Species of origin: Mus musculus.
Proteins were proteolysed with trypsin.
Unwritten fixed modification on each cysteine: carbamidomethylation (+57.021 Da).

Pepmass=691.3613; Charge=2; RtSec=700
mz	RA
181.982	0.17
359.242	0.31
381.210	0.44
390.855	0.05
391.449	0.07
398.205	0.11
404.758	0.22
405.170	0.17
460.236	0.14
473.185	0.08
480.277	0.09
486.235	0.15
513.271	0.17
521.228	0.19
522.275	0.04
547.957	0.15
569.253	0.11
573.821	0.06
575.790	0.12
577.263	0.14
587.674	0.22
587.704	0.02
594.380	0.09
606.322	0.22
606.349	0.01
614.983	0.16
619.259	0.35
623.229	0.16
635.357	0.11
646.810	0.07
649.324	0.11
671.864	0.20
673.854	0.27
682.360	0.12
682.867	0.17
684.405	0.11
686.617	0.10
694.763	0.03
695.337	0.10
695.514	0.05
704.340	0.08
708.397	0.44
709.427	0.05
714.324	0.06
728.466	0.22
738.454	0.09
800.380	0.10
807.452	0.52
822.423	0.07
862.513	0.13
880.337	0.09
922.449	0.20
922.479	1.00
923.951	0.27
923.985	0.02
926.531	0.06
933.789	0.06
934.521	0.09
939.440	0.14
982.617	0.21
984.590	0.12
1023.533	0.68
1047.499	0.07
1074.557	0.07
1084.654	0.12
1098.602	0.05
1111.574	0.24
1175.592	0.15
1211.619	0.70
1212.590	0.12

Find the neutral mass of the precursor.
It is 1380.708 Da, since (m/z − 1.00728) × 2 gives that value.

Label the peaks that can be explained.
922.479: y8
1211.619: y11
1023.533: y9
807.452: y7
381.210: y3
708.397: y6
682.867: precursor-H2O²⁺ 13C
460.236: b5
682.360: precursor-H2O²⁺
480.277: y4

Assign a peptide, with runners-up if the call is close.
AVTSTDVDIVFSK (prob. 99%)